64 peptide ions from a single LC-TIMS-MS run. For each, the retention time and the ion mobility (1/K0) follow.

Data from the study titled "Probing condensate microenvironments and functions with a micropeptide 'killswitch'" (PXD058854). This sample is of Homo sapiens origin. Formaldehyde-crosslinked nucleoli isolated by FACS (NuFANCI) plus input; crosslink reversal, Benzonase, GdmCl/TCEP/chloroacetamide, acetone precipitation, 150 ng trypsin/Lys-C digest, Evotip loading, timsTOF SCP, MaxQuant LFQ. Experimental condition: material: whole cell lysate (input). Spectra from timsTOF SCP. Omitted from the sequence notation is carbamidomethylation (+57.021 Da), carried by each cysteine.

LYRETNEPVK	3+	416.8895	13.2	0.745
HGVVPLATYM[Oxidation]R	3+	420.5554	32.2	0.757
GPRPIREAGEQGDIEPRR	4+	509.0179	14.4	0.829
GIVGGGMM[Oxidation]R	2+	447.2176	17.2	0.787
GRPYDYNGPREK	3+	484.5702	12.4	0.791
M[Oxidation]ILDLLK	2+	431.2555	35.2	0.791
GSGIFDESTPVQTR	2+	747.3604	30.3	0.987
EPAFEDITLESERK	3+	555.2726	33.3	0.819
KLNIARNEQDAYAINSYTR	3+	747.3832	26.9	0.924
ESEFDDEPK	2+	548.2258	15.5	0.872
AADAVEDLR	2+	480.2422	19.5	0.810
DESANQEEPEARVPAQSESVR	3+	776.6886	19.6	0.896
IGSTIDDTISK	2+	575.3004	22.5	0.876
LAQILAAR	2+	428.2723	26.6	0.779
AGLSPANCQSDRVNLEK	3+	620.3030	21.7	0.870
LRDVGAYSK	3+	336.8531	13.0	0.676
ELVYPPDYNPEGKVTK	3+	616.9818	29.7	0.912
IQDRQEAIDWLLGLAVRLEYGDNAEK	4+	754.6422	62.6	0.983
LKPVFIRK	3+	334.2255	18.6	0.667
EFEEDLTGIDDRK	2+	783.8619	28.8	1.028
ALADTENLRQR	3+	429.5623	16.1	0.737
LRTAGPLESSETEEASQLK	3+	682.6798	26.5	0.903
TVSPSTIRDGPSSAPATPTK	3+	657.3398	20.4	0.826
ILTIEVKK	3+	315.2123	24.1	0.663
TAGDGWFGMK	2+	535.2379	35.6	0.832
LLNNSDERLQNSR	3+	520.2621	16.2	0.816
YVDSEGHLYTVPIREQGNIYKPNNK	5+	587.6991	29.5	0.928
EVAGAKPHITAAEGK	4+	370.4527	13.4	0.759
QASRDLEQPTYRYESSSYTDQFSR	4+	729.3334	27.7	0.966
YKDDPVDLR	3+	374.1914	19.6	0.703
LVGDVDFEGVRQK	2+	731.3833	28.8	1.048
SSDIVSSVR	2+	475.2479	18.9	0.808
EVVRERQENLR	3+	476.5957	11.6	0.766
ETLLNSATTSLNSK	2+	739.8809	31.7	1.028
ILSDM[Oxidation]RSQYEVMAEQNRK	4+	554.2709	28.2	0.829
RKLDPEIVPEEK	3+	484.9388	20.5	0.795
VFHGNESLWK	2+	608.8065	25.4	0.892
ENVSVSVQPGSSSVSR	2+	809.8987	22.0	1.031
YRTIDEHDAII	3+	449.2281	28.9	0.717
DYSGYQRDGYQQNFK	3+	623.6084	20.9	0.829
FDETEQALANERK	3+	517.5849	18.9	0.814
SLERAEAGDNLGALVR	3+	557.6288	31.2	0.869
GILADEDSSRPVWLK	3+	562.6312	37.7	0.843
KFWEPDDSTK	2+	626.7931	22.4	0.923
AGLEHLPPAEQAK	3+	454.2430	19.8	0.711
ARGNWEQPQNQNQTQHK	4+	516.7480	11.5	0.785
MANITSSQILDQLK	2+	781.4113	43.0	1.052
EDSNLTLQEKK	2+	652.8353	14.6	0.951
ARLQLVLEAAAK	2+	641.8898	34.3	0.965
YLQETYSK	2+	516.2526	15.5	0.857
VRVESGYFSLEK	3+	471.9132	30.6	0.768
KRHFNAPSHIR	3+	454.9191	11.2	0.774
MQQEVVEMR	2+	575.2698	21.6	0.920
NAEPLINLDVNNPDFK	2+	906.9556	44.3	1.110
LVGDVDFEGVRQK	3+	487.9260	28.8	0.804
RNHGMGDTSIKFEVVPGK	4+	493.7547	27.8	0.807
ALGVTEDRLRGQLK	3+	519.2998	24.5	0.802
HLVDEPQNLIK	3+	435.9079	28.6	0.748
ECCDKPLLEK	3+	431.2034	16.1	0.777
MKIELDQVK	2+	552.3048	27.0	0.869
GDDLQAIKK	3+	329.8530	14.6	0.652
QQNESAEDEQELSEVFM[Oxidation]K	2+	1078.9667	37.4	1.170
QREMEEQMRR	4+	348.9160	11.2	0.672
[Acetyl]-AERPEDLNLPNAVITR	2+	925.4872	40.5	1.137